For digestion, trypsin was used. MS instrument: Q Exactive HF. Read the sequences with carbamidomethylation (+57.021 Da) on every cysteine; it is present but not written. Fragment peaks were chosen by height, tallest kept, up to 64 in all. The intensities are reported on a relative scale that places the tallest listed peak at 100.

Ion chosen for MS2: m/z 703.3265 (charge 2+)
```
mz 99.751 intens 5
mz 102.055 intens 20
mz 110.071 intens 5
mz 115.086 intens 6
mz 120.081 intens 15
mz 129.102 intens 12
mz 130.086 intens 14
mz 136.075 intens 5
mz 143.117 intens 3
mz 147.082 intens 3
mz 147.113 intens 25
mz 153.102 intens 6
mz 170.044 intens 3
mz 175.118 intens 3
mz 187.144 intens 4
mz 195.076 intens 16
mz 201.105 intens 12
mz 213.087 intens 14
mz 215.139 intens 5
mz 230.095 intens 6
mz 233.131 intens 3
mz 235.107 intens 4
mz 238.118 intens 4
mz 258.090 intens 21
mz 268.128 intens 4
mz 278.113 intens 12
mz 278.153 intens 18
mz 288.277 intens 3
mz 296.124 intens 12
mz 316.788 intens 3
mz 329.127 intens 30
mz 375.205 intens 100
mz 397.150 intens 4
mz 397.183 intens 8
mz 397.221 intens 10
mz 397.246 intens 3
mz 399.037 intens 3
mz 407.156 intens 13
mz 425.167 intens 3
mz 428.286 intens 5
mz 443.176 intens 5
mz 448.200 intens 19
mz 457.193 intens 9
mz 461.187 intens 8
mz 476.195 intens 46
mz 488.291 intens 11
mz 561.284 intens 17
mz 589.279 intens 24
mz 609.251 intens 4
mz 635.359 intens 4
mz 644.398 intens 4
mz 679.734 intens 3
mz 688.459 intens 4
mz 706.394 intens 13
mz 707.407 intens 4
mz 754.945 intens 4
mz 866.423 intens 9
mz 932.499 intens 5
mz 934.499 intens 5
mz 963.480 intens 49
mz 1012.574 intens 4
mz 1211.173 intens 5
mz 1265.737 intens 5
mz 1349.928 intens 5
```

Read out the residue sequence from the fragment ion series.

Precursor: m/z 703.3265; charge: 2+; neutral mass: 1404.638 Da.

Here is the y series, read from the C-terminus and starting from water plus a proton (19.018):
y1 147.113: +128.095 = K
y2 278.153: +131.040 = M
y3 375.205: +97.052 = P
y4 488.291: +113.086 = L/I
y5 635.359: +147.068 = F
y6 706.394: +71.035 = A
y7 866.423: +160.029 = C(+57.02)
y8 963.480: +97.057 = P
End of the y ladder to MH+: 442.17 = unidentified residues

Reading the b ions from the N-terminus, with a proton (1.007) as the start:
b2 213.087: +212.080 = a gap that could be D + P
b4 443.176: +230.089 = a gap that could be E + T, or M + V

These steps get as far as (212.080 Da)(230.089 Da)PCAFLPMK, leaving the gaps open. Any L could be I.

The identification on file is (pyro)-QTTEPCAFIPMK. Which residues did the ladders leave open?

212.080 Da is (pyro)-QT, whose residues add up to 212.080.
230.089 Da is TE, whose residues add up to 230.090.
Whole peptide: calculated 1404.642 Da, measured 1404.638.

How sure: very strong, 99%
Marked peaks: 375.205 [y3], 963.480 [y8], 476.195 [internal PCAF], 329.127 [internal PCA], 147.113 [y1], 589.279 [internal PCAFI], 258.090 [internal PC], 102.055 [immonium E], 278.153 [y2], 195.076 [b2-H2O], 120.081 [immonium F], 130.086 [y1-NH3], 213.087 [b2], 706.394 [y6], 296.124 [b3-H2O], 129.102 [y1-H2O], 488.291 [y4], 866.423 [y7], 230.095 [internal PC-CO], 443.176 [b4], 635.359 [y5], 425.167 [b4-H2O]